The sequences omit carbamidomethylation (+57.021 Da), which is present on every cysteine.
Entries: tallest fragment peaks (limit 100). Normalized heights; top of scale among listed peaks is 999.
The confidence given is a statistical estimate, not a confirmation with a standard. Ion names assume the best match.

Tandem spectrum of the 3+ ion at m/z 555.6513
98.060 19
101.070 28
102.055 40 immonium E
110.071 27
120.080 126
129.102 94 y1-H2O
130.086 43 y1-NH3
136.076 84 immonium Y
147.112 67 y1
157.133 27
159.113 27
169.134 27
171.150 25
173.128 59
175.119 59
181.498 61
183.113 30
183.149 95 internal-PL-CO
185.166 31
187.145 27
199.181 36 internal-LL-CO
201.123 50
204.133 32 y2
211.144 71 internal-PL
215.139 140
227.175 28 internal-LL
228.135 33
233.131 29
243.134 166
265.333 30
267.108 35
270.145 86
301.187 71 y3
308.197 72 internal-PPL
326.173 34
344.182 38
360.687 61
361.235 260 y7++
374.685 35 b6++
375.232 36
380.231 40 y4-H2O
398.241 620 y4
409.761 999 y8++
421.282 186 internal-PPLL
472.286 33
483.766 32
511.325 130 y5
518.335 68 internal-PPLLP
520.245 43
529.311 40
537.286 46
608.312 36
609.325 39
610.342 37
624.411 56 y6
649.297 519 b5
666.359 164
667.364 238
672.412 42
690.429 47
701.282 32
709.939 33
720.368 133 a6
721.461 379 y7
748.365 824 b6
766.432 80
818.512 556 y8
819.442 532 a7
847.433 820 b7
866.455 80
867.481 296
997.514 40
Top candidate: YRAEEVVPPLLPPGK [firm]
Mods: none | Monoisotopic mass: 1663.9297 Da | Intensity explained: 72% | Cleavages seen: 10 of 14 | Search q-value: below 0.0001 | Species: Toxoplasma gondii | Neutral mass: 1663.932 Da | Order not shown by the fragments: Y1-E5

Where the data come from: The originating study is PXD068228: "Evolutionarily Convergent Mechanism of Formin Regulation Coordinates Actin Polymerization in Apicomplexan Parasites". The sample analysed here came from Toxoplasma gondii ME49. Sample conditions: strain: ME49; extract: in-gel tryptic digest. The digestion used trypsin. Measured on Orbitrap Eclipse.